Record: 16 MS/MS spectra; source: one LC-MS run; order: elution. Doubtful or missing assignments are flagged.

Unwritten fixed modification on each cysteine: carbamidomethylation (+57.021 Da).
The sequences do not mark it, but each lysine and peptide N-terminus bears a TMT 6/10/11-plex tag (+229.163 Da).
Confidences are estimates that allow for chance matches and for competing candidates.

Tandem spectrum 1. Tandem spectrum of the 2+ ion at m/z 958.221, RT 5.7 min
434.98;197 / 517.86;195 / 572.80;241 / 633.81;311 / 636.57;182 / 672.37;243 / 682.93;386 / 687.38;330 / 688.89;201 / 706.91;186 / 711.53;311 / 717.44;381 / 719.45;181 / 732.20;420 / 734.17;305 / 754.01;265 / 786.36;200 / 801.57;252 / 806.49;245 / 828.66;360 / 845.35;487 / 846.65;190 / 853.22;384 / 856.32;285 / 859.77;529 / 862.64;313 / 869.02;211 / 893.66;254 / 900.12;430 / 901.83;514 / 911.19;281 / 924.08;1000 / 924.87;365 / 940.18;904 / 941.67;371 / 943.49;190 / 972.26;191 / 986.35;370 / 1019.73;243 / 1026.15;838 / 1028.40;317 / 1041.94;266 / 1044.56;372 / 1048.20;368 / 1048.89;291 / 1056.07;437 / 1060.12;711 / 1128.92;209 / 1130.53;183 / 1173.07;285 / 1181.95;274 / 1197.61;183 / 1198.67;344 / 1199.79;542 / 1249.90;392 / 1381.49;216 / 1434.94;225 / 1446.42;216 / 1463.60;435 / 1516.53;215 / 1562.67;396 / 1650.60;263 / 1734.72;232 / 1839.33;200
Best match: no confident match

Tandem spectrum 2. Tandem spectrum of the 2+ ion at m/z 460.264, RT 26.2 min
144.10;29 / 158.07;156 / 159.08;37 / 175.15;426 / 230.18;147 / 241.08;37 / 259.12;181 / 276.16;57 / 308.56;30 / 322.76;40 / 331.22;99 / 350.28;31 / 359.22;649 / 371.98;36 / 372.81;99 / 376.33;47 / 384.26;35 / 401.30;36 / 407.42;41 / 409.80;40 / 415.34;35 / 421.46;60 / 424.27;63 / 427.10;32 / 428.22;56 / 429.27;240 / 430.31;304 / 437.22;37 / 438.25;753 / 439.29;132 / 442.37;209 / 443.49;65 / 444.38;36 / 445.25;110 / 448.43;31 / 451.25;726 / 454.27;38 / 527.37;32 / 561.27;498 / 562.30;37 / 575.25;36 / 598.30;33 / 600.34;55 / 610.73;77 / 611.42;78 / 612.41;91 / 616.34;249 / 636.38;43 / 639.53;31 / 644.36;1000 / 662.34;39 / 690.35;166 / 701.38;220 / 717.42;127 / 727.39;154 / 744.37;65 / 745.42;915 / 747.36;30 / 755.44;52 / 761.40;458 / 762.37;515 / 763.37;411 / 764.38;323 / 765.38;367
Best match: unknown

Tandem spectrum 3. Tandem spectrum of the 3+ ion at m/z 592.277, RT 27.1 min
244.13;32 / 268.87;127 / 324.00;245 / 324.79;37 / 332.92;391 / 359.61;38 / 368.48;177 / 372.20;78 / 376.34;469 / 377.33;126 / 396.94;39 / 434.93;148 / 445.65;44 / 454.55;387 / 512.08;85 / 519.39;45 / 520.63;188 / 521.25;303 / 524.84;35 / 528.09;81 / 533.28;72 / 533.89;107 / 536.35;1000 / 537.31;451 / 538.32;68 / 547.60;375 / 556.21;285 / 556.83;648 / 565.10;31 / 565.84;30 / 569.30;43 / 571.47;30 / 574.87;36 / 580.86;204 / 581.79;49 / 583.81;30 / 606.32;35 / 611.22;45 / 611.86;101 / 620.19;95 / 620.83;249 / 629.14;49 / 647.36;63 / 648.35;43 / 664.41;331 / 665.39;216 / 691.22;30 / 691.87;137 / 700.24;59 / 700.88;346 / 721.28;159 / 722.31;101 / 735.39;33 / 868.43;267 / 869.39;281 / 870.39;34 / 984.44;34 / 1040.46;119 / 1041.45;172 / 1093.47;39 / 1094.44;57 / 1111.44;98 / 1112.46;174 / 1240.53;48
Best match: no peptide assigned

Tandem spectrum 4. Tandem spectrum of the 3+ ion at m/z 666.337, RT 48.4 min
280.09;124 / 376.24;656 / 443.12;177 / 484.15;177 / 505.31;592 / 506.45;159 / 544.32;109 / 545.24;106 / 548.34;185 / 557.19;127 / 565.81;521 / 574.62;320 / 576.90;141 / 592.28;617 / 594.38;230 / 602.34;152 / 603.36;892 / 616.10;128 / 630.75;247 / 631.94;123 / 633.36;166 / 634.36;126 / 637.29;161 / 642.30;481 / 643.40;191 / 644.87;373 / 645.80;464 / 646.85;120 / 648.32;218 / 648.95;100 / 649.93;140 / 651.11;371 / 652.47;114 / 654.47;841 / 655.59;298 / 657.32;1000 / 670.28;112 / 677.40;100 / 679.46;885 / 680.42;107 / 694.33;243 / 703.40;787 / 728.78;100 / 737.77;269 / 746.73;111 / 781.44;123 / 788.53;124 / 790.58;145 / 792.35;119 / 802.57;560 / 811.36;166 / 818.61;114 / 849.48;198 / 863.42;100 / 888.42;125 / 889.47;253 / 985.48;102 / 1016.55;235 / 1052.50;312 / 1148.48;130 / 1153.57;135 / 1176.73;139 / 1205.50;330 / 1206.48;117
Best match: YSEQM[Oxidation]TYGISSEK (very strong)
Elemental formula: C81[13C]8H139N17[15N]2O30S
From protein: Inhibitor of nuclear factor kappa-B kinase subunit alpha (CHUK, O15111)
Species: Homo sapiens
Fragment matches: 376.24 = y1, 505.31 = y2, 592.28 = y3, 679.46 = y4, 792.35 = y5, 849.48 = y6, 557.19 = y8(2+), 630.75 = y9(2+), 985.48 = b6, 1148.48 = b7, 574.62 = b7(2+), 1205.50 = b8, 603.36 = b8(2+), 703.40 = b10(2+), 746.73 = b11(2+), 811.36 = b12(2+), 565.81 = b7-H2O(2+), 594.38 = b8-H2O(2+), 802.57 = b12-H2O(2+) or y12(2+), 506.45 = y2 iso1, 680.42 = y4 iso1, 1206.48 = b8 iso1

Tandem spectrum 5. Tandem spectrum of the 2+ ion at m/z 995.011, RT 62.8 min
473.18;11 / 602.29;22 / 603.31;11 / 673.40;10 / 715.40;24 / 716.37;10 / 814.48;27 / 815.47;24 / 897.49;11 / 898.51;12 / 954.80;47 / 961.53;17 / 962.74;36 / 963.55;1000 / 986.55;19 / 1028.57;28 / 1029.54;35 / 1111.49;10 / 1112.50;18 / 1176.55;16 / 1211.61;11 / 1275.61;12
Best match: NEEIVM[Oxidation]PEEQTGLVR (strong)
Elemental formula: C81[13C]4H142N21[15N]O30S
From protein: Golgi-specific brefeldin A-resistance guanine nucleotide exchange factor 1 (GBF1, Q92538)
Species: Homo sapiens
Fragment matches: 673.40 = y6, 1028.57 = y9, 602.29 = b3, 715.40 = b4, 814.48 = b5, 961.53 = b6, 603.31 = b3 iso1, 716.37 = b4 iso1

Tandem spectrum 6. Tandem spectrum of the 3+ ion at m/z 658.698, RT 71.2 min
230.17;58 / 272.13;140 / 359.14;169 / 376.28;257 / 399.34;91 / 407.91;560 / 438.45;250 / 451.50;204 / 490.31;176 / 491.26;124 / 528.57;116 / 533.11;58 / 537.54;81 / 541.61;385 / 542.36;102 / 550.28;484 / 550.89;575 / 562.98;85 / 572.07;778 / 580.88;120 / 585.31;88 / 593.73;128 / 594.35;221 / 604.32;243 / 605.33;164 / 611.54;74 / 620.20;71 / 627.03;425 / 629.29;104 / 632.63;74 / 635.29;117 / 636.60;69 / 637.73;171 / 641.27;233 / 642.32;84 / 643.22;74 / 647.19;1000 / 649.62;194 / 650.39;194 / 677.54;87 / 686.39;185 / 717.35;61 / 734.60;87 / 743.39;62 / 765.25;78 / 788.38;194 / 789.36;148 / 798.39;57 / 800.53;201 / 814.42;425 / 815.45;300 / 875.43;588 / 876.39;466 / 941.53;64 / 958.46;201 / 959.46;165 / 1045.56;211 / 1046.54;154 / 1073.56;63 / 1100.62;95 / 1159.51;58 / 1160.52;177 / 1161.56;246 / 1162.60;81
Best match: TCPSLSPTSPLNNK (very strong)
Elemental formula: C79[13C]8H146N20[15N]2O27S
From protein: E3 SUMO-protein ligase PIAS1 (PIAS1, O75925)
Species: Homo sapiens
Fragment matches: 376.28 = y1, 490.31 = y2, 604.32 = y3, 717.35 = y4, 814.42 = y5, 407.91 = y5(2+), 550.28 = y8(2+), 593.73 = y9(2+), 650.39 = y10(2+), 788.38 = b5, 875.43 = b6, 1073.56 = b8, 537.54 = b8(2+), 1160.52 = b9, 580.88 = b9(2+), 629.29 = b10(2+), 572.07 = b9-H2O(2+), 620.20 = b10-H2O(2+), 359.14 = y1-NH3 or y4(2+)

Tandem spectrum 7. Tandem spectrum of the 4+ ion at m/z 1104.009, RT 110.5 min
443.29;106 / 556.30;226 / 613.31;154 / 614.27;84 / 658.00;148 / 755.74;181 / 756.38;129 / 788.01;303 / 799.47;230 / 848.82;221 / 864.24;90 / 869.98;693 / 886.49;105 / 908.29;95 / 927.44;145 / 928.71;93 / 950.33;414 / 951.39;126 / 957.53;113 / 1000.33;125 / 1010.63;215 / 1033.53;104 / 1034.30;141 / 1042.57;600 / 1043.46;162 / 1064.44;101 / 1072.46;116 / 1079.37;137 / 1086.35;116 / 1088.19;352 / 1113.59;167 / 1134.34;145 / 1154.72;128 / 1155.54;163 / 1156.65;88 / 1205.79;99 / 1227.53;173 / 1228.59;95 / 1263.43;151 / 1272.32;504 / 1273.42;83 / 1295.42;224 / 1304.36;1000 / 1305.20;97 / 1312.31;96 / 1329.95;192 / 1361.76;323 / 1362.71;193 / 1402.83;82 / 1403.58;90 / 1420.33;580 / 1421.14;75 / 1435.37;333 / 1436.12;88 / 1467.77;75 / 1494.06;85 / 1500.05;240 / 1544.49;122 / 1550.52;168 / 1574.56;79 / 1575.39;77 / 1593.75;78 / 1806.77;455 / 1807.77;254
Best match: NVLGWQDANSTEFDPTTSHPVVVDM[Oxidation]PEHNPGQM[Oxidation]GGTMR (moderate); or NVLGWQDANSTEFDPTTSHPVVVDM[Oxidation]PEHNPGQMGGTM[Oxidation]R (very weak)
The fragments leave the site open.
From protein: CTP synthase 1 (CTPS1, P17812)
Species: Homo sapiens
Fragment matches for the first candidate: 950.33 = y9, 1064.44 = y10, 1574.56 = y14, 788.01 = y14(2+), 1154.72 = y21(2+), 1304.36 = y24(2+), 869.98 = y24(3+), 1361.76 = y25(2+), 908.29 = y25(3+), 1435.37 = y26(2+), 1500.05 = y27(2+), 1000.33 = y27(3+), 1550.52 = y28(2+), 1593.75 = y29(2+), 443.29 = b2, 556.30 = b3, 613.31 = b4, 799.47 = b5, 927.44 = b6, 1113.59 = b8, 1227.53 = b9, 1806.77 = b14, 1263.43 = b21(2+), 1420.33 = b24(2+), 1494.06 = b25(2+), 1033.53 = y19-H2O(2+), 1042.57 = y19(2+) or b7, 1205.79 = y33(3+) or b20-NH3(2+), 951.39 = y9 iso1, 1228.59 = b9 iso1, 1575.39 = y14 iso1

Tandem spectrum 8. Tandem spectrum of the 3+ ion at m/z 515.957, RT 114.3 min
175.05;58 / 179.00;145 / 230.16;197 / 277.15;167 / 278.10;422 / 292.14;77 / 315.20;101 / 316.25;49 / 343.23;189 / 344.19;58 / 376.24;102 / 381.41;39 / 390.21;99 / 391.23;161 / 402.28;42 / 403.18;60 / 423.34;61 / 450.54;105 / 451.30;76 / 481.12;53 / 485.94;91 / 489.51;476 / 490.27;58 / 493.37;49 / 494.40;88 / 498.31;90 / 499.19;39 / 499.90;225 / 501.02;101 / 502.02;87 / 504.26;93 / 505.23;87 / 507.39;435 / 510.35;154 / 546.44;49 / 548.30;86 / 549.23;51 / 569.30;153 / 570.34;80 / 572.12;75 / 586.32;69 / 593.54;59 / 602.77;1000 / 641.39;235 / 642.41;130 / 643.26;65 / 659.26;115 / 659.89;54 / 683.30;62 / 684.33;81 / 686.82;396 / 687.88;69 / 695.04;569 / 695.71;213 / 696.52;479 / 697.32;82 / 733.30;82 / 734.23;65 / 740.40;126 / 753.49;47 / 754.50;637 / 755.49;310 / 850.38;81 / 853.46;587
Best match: unidentified

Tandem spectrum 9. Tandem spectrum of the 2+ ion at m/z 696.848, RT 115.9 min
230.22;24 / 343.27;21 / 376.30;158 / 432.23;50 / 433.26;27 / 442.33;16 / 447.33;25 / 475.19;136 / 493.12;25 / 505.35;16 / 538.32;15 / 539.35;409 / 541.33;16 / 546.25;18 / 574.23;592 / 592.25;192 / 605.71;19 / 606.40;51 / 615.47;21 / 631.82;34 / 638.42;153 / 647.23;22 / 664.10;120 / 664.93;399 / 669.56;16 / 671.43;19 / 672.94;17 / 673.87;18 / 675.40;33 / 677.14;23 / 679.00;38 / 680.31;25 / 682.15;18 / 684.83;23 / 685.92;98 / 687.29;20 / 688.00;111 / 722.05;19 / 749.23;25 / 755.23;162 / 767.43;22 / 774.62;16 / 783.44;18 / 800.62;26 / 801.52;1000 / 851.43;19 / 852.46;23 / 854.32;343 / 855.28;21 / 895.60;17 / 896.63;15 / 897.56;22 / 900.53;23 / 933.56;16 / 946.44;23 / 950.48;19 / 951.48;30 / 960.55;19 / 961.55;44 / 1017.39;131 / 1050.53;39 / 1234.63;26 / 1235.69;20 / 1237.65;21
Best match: not identified

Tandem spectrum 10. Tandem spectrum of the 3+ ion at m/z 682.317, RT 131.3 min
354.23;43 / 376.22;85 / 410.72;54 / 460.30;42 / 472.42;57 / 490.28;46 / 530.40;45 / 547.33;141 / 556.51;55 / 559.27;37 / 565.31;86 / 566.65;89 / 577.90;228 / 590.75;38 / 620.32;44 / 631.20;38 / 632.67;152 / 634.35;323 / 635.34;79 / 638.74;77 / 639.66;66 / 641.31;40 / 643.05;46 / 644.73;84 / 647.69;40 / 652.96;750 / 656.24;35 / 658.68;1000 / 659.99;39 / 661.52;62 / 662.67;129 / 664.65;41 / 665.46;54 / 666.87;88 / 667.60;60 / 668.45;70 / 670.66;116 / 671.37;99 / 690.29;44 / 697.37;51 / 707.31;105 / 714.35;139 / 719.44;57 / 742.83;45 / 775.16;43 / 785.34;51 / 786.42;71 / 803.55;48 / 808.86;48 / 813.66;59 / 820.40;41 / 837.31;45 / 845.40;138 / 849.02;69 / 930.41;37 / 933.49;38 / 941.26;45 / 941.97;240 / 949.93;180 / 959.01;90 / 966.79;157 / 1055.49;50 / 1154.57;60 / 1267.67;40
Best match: no reliable match

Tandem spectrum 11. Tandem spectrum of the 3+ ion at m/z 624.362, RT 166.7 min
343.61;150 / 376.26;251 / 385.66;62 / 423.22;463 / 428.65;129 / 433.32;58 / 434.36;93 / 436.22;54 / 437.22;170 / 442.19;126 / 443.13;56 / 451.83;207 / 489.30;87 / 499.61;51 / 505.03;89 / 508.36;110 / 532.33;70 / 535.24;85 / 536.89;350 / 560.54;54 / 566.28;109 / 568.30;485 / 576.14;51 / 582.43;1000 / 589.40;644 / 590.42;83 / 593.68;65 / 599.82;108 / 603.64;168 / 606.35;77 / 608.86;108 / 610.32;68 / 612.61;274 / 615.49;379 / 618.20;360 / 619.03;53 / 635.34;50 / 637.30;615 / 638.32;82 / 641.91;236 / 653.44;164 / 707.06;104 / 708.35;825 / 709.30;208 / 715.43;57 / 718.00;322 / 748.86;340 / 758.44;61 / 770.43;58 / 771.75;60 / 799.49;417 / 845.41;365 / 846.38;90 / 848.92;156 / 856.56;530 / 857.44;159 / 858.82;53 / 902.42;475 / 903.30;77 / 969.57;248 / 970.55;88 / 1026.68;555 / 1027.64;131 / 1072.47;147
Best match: unidentified

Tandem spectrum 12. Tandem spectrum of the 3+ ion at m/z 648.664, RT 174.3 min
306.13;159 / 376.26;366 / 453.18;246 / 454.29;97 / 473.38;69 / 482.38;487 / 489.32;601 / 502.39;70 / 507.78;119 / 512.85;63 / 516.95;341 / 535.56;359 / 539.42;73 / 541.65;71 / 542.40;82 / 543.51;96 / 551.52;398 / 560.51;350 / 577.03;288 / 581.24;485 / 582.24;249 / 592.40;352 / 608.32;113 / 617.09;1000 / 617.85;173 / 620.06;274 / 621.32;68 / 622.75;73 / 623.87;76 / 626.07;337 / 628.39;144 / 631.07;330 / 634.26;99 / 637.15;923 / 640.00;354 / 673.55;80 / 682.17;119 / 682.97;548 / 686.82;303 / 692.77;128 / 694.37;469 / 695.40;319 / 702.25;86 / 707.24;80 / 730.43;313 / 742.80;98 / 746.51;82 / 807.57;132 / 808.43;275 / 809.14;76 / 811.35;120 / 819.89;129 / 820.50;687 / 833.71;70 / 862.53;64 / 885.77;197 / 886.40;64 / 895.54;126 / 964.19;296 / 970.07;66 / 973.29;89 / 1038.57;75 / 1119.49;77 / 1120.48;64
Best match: EQM[Oxidation]LDTSSLLQFMR (very strong)
Elemental formula: C80[13C]4H139N20[15N]O27S2
From protein: E3 ubiquitin-protein ligase RNF213 (RNF213, Q63HN8)
Species: Homo sapiens
Fragment matches: 306.13 = y2, 453.18 = y3, 581.24 = y4, 694.37 = y5, 807.57 = y6, 541.65 = y9(2+), 634.26 = b3, 862.53 = b5, 626.07 = b9(2+), 682.17 = b10(2+), 746.51 = b11(2+), 819.89 = b12(2+), 885.77 = b13(2+), 516.95 = b7-H2O(2+), 1119.49 = b8-H2O, 560.51 = b8-H2O(2+), 673.55 = b10-H2O(2+), 454.29 = y3 iso1, 582.24 = y4 iso1

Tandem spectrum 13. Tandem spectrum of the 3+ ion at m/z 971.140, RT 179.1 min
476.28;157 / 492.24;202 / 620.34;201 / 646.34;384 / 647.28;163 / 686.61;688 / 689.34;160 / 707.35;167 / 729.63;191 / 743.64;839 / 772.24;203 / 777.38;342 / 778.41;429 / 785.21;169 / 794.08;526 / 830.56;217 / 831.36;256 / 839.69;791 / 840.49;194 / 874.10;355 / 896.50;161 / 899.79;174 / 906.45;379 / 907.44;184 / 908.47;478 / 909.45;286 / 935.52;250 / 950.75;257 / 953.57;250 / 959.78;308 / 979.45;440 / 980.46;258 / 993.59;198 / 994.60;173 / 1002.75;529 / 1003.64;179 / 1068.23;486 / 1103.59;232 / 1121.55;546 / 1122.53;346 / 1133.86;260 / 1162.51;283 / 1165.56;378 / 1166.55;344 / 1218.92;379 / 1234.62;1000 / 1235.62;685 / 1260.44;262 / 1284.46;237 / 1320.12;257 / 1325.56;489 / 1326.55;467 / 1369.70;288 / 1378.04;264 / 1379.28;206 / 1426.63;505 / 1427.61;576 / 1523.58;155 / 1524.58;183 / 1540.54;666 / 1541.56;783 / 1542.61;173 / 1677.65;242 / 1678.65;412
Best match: unassigned

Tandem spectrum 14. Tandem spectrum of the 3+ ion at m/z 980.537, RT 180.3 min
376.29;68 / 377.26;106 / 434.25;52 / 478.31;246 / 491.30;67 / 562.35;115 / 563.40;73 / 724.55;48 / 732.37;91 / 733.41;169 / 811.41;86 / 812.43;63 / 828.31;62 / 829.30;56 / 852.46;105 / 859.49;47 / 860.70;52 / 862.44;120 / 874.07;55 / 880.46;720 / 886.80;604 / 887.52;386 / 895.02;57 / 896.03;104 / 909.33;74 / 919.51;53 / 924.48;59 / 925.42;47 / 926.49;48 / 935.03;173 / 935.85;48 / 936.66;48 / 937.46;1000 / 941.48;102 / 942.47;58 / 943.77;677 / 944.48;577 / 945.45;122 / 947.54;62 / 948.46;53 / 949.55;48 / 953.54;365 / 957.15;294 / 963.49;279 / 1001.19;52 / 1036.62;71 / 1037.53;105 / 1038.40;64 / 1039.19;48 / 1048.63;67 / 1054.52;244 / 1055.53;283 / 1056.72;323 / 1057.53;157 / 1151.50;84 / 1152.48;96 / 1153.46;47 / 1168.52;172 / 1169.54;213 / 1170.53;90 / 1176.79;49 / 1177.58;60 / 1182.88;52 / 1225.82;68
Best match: unidentified

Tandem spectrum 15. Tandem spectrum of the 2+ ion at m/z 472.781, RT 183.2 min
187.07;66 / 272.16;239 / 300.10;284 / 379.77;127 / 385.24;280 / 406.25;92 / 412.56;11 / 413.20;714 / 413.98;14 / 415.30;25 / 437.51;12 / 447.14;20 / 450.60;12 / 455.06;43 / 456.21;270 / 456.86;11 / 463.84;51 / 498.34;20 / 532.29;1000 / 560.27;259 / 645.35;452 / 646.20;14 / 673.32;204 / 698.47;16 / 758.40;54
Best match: GMAALPR (weak)
Fragment matches: 272.16 = y2, 385.24 = y3, 456.21 = y4, 560.27 = b4, 673.32 = b5, 532.29 = a4, 645.35 = a5, 463.84 = parent-H2O(2+)

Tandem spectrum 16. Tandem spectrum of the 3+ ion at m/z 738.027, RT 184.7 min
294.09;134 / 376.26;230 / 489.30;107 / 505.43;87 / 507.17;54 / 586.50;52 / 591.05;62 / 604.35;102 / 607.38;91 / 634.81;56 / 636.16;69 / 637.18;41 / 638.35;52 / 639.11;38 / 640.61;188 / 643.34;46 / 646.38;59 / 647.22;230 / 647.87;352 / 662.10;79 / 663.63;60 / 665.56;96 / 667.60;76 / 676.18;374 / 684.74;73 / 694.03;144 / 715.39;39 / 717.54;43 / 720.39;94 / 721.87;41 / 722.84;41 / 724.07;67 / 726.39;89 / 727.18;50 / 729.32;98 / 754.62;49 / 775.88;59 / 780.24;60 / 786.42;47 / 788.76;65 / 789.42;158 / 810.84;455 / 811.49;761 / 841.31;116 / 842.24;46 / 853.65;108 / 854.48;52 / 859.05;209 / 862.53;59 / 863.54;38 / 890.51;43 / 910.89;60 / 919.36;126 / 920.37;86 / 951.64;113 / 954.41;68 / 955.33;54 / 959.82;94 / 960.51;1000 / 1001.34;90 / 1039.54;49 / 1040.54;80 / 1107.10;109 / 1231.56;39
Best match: not identified

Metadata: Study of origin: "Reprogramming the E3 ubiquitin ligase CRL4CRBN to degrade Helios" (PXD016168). Organism: Homo sapiens. The digesting enzyme was trypsin. Peptides were fragmented with CID and the spectra were recorded on Orbitrap Fusion Lumos. Fragment m/z values are accurate only to about 0.5.